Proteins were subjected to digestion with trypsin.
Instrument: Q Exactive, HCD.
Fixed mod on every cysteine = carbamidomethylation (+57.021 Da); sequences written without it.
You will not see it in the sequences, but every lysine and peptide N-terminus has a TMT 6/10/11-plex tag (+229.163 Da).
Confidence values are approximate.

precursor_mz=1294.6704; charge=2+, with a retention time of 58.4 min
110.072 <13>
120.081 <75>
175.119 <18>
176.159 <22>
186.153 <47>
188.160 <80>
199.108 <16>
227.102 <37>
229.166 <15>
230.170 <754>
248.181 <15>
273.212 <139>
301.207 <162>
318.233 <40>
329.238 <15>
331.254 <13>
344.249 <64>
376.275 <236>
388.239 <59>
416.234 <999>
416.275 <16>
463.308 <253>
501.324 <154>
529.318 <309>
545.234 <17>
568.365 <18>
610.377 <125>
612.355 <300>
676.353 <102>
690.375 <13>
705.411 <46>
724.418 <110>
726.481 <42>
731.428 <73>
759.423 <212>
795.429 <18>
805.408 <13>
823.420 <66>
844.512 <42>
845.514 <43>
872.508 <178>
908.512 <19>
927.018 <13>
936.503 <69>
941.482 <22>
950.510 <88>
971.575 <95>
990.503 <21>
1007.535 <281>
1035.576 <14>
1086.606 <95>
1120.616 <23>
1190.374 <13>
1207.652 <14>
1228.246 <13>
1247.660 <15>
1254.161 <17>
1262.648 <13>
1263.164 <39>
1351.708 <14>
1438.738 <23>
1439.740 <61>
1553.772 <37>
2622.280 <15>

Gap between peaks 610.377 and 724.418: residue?
The difference is 114.041, which corresponds to asparagine (N), residue mass 114.043.

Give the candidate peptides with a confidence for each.
1) ADIM(ox)FLVDSSGSIGPENFSK (prob. 0.99)

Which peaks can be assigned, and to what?
ion	m/z
y1 +K	376.275
y2 +S	463.308
y3 +F	610.377
y4 +N	724.418
y6 +PE	950.510
y7 +G	1007.535
y8 +I	1120.616
y9 +S	1207.652
y11 +SG	1351.708
y12 +S	1438.738
y13 +D	1553.772
b1 +A	301.207
b2 +D	416.234
b3 +I	529.318
b4 +M(ox)	676.353
b5 +F	823.420
b6 +L	936.503
b7 +V	1035.576
y7-NH3	990.503
b4-CH4SO	612.355
b5-CH4SO	759.423
b5-H2O	805.408
b6-CH4SO	872.508
b7-CH4SO	971.575
b8-CH4SO	1086.606
a1	273.212
a2	388.239
a3	501.324
a5	795.429
a6	908.512
internal-PE-CO	199.108
internal-PE	227.102
Imm-F	120.081
whole tag	230.170

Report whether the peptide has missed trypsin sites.
None.

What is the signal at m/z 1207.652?
The annotation at m/z 1207.652 is y9, which stands for the last 9 residues (SIGPENFSK), charge 1+.

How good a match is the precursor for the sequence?
The calculated value is m/z 1294.6696, and the resulting error is +0.7 ppm.

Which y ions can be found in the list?
y1, y2, y3, y4, y6, y7, y8, y9, y11, y12 and y13.